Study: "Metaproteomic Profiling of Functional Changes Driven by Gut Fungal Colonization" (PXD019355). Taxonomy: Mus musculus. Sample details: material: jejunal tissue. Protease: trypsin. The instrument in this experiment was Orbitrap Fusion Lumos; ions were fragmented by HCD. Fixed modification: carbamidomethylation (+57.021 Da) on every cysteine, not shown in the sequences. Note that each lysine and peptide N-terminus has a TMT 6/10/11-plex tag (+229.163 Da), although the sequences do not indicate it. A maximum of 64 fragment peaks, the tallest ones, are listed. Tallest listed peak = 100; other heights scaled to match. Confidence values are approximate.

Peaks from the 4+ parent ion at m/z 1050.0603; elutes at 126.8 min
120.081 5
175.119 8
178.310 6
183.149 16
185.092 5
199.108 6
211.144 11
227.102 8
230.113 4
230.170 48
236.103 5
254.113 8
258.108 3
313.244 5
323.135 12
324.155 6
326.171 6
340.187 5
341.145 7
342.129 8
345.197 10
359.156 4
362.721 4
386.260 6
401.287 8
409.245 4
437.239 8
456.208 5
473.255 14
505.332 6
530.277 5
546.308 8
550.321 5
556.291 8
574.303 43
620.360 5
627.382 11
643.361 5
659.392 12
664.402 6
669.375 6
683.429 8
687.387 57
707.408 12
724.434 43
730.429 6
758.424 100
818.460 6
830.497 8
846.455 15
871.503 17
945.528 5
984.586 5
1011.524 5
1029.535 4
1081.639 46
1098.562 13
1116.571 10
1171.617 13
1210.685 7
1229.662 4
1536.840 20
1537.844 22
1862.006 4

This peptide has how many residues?
Length: 33 residues.

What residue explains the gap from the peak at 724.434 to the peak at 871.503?
For a gap of 147.069, the match is phenylalanine (F), with residue mass 147.068.

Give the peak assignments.
175.119: y1 +R | 401.287: y3 +LL | 627.382: y5 +PE | 724.434: y6 +P | 362.721: y6 2+ | 871.503: y7 +F | 984.586: y8 +I | 1081.639: y9 +P | 1210.685: y10 +E | 1536.840: y13 +PTQ | 1862.006: y16 +PLD | 345.197: b1 +D | 473.255: b2 +Q | 574.303: b3 +T | 687.387: b4 +I | 758.424: b5 +A | 1029.535: b8 +PSS | 1116.571: b9 +S | 1229.662: b10 +L | 707.408: y6-NH3 | 556.291: b3-H2O | 669.375: b4-H2O | 1011.524: b8-H2O | 1098.562: b9-H2O | 546.308: a3 | 659.392: a4 | 730.429: a5 | 183.149: int(PL-CO) | 185.092: int(PS) | 199.108: int(PT) | 211.144: int(PL) | 227.102: int(PE) | 230.113: int(QT) | 258.108: int(QE) | 323.135: int(NPE-H2O) | 324.155: int(PPE) | 326.171: int(PLD) | 340.187: int(EPI) | 341.145: int(NPE) | 342.129: int(PED) | 359.156: int(TQE) | 437.239: int(PPEL) | 456.208: int(PTQE) | 505.332: int(FK) | 550.321: int(PPELL) | 620.360: int(DFK) | 683.429: int(KPLD) | 846.455: int(PEDFK) | 120.081: imm F | 230.170: cleaved tag | 1537.844: y13 isotope

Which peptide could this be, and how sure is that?
DQTIAPSSSLFNPEDFKPLDPTQEPIFPPELLR [99%]

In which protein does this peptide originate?
Xanthine dehydrogenase/oxidase (Xdh, Q00519), residues 188 to 220.

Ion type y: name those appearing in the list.
y1, y3, y5, y6, y7, y8, y9, y10, y13 and y16.

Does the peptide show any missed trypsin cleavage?
Zero missed sites.

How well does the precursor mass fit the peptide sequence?
m/z calculated: 1050.0595. Resulting error: +0.8 ppm.